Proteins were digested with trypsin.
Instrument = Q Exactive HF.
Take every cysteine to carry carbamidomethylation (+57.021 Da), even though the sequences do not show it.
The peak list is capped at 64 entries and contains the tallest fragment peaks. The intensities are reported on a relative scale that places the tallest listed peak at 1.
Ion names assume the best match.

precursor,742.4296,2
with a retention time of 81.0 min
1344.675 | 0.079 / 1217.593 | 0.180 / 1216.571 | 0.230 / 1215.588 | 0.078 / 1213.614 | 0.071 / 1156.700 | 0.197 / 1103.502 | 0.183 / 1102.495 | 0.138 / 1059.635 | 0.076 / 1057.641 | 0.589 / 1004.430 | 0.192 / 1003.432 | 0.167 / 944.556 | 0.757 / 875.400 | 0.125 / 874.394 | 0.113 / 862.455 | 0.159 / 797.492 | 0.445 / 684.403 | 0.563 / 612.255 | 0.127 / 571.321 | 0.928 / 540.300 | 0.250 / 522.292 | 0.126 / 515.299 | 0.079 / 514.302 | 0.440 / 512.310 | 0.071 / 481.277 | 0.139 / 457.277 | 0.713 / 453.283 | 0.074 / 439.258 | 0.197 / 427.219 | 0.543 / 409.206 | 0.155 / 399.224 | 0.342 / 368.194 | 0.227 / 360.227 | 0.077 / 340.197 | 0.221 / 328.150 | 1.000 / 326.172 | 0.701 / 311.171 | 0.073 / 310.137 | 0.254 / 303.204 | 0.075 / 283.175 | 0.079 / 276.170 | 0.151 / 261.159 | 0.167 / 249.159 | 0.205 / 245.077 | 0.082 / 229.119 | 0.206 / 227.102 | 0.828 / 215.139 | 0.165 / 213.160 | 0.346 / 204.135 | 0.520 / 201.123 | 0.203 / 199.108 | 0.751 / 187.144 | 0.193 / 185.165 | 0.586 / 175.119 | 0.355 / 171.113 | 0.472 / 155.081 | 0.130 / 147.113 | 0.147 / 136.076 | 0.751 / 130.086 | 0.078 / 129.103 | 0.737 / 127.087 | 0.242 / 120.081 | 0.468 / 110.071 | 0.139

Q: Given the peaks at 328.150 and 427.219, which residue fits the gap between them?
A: The interval measures 99.069 and matches valine (V), residue mass 99.068.

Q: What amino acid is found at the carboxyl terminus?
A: Residue: lysine (K).

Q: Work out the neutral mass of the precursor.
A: Result 1482.845 Da; calc: (m/z − 1.00728) × 2.

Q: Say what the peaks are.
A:
y1	147.113
y2	204.135
y3	303.204
y4	360.227
y5	457.277
y6	514.302
y7	571.321
y8	684.403
y9	797.492
y10	944.556
y11	1057.641
y12	1156.700
b2	199.108
b3	328.150
b4	427.219
b5	540.300
y1-18	129.103
y1-17	130.086
b3-18	310.137
b4-18	409.206
b5-18	522.292
a2	171.113
a4	399.224
a5	512.310
int(GP-28)	127.087
int(GP)	155.081
int(VL-28)	185.165
int(EV-28)	201.123
int(VL)	213.160
int(PE)	227.102
int(EV)	229.119
int(LF)	261.159
int(GPGV)	311.171
int(PEV)	326.172
int(PEVL)	439.258
Imm-F	120.081

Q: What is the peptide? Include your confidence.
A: TPEVLFLLGGPGVGK (confidence 0.99)

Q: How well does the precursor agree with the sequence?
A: Against the calculated m/z of 742.4296, the error is 0.0 ppm.

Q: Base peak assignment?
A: m/z 328.150: b3, the first 3 residues (TPE), charge 1+.

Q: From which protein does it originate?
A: Uncharacterized protein (DPMN_154149, A0A9D4FPE1), residues 43 to 57 (other genes whose proteins hold it: 1).